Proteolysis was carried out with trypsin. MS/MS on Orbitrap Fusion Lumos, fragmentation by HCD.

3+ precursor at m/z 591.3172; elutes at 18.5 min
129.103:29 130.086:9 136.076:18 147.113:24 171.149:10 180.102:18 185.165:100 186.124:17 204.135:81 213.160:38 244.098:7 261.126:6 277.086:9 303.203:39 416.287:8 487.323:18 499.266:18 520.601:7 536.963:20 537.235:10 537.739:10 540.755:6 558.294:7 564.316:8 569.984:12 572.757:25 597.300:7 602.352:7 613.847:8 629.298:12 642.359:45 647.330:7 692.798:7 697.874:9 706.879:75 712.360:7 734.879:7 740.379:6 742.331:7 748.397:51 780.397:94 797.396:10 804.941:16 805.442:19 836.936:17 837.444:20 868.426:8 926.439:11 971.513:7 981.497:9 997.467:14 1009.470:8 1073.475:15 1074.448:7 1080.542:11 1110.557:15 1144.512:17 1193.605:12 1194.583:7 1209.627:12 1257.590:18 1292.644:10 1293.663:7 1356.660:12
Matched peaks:
147.113  y1 +K
204.135  y2 +G
303.203  y3 +V
416.287  y4 +L
487.323  y5 +A
602.352  y6 +D
971.513  y10
564.316  y11²⁺ +R
613.847  y12²⁺ +V
642.359  y13²⁺ +G
706.879  y14²⁺ +E
780.397  y15²⁺ +M(ox)
520.601  y15³⁺
836.936  y16²⁺ +L
558.294  y16³⁺
213.160  b2 +VL
1356.660  b13
129.103  y1-H2O
130.086  y1-NH3
186.124  y2-H2O
697.874  y14-H2O²⁺
748.397  y15-CH4SO²⁺
804.941  y16-CH4SO²⁺
185.165  a2
569.984  parent-CH4SO³⁺
261.126  LM(ox) internal
277.086  M(ox)E internal
805.442  y16-CH4SO²⁺ 13C
837.444  y16²⁺ 13C
Possible sequences:
1) VLM(ox)EGVRPSNADALVGK	0.99
Modified residues: oxidation on M3
Chemical formula: C75H130N22O25S
Precursor mass error: -0.0 ppm
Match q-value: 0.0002
Measured neutral mass: 1770.930 Da